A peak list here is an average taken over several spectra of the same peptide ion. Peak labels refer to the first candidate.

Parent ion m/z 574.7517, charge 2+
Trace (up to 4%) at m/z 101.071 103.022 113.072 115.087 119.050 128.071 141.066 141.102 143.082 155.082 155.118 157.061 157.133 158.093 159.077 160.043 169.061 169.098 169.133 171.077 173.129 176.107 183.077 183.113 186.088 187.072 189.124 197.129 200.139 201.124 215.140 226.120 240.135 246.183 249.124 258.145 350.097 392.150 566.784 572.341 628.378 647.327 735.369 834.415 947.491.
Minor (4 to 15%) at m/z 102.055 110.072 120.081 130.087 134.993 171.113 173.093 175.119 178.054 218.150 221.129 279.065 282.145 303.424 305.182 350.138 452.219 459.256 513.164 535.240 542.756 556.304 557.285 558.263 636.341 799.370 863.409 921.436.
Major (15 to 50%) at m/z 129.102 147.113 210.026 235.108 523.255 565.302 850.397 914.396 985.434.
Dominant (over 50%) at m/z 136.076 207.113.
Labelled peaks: y1 +K 147.113; y2 +A 218.150; y3 +S 305.182; y4 +M[Oxidation] 452.219; y5 +A 523.255; y6 +L 636.341; y7 +M[Dioxidation] 799.370; y8 +D 914.396; y9 +A 985.434; b2 +YA 235.108; b3 +D 350.138; b4 +M[Dioxidation] 513.164; y1-18 129.102; y1-17 130.087; y2-18 200.139; y2-17 201.124; y5-64 459.256; y6-64 572.341; y7-64 735.369; y8-64 850.397; y9-64 921.436; a2 207.113; parent-64^2+ 542.756; SA-18 internal 141.066; SA internal 159.077; AD internal 187.072; DM[Dioxidation] internal 279.065; ADM[Dioxidation] internal 350.097; DM[Dioxidation]L internal 392.150; immonium Y 136.076
Proposed peptide: YADM[Dioxidation]LAM[Oxidation]SAK
Confidence: high
Modifications: dioxidation on M4 and oxidation on M7
Formula: C47H77N11O18S2
Explained intensity: 65%
From protein: Tryptophanase (tnaA, P0A853)
Taxon: Escherichia coli

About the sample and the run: Source species: Escherichia coli. Frag. method: HCD.